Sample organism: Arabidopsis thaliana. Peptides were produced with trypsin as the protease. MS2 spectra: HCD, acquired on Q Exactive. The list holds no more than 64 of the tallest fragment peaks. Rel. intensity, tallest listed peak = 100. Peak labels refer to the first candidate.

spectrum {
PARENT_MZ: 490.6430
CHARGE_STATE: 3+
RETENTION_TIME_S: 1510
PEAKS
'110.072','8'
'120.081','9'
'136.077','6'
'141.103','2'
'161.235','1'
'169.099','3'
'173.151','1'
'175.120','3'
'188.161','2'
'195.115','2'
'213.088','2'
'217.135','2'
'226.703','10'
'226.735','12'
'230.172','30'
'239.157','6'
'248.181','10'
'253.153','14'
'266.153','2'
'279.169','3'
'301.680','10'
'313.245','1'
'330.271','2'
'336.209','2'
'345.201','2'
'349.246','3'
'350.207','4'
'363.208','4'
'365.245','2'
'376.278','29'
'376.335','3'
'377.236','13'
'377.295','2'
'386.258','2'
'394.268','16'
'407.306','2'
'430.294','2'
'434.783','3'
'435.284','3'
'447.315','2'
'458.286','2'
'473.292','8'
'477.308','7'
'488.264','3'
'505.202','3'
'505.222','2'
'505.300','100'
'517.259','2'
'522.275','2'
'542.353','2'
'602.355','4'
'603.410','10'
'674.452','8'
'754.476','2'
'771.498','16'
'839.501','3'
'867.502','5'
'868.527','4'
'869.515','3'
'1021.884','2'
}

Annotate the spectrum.
376.278: y1+, 603.410: y3+, 674.452: y4+, 771.498: y5+, 386.258: y5++, 434.783: y6++, 377.236: b1+, 505.300: b2+, 602.355: b3+, 867.502: b6+, 473.292: y2-NH3+, 754.476: y5-NH3+, 488.264: b2-NH3+, 349.246: a1+, 477.308: a2+, 839.501: a6+, 141.103: internal PA-CO, 169.099: internal PA, 195.115: internal PP, 266.153: internal PPA, 363.208: internal PPPA, 120.081: Imm-F, 230.172: whole tag, 435.284: y6++ iso1

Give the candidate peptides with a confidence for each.
(+229.16)-FQPPPAINK(+229.16)
Match confidence: 0.99

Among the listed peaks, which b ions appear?
b1, b2, b3 and b6.

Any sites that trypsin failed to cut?
None.

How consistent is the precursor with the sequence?
Taking 490.6342 as the calculated m/z, the error equals +17.9 ppm.

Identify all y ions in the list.
y1, y3, y4, y5 and y6.